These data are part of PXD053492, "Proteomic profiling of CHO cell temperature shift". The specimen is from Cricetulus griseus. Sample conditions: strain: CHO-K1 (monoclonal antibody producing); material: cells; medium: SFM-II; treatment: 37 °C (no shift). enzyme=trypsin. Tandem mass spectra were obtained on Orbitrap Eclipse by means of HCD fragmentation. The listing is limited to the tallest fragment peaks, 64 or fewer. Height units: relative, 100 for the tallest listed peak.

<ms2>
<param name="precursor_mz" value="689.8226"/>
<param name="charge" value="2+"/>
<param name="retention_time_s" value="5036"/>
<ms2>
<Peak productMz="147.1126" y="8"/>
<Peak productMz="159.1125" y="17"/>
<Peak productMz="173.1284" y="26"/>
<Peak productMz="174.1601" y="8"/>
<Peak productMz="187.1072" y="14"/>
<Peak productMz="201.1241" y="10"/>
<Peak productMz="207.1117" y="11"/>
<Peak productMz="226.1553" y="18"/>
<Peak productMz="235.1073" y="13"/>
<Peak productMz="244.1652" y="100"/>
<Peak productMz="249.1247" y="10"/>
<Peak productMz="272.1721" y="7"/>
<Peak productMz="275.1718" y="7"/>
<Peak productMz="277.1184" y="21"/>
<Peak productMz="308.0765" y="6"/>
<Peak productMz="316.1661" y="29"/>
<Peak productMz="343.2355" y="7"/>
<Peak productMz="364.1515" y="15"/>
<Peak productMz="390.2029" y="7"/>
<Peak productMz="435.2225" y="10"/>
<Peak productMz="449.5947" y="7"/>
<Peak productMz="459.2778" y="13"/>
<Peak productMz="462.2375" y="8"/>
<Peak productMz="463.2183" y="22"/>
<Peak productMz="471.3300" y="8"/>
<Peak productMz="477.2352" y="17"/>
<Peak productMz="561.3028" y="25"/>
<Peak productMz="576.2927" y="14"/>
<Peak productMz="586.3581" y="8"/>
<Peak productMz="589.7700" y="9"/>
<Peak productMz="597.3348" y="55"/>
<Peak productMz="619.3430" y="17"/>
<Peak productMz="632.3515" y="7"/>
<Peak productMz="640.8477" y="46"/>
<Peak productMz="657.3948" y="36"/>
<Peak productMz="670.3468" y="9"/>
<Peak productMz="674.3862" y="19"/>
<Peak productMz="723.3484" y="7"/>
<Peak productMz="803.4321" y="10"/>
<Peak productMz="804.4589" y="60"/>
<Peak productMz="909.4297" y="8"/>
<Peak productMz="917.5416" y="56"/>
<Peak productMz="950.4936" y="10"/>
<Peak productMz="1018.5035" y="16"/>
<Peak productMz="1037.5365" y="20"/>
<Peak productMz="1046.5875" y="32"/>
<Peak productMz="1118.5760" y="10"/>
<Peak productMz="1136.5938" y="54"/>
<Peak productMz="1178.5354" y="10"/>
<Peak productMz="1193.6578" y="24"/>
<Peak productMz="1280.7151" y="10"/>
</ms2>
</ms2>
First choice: SLC(cam)GYQTFFAGK (confidence 90%)
Mods: carbamidomethylation on C3
Cleavages seen: 4 of 11
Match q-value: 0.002
Precursor neutral mass: 1377.631 Da
Residues the ladder does not order: S1-L2, G4-F9, A10-G11
Matched peaks:
* 147.1126 = y(1)
* 173.1284 = a(2)
* 187.1072 = y(2)-NH3
* 201.1241 = b(2)
* 275.1718 = y(3)
* 589.7700 = y(10)^2+
* 1018.5035 = y(9)
* 1178.5354 = y(10)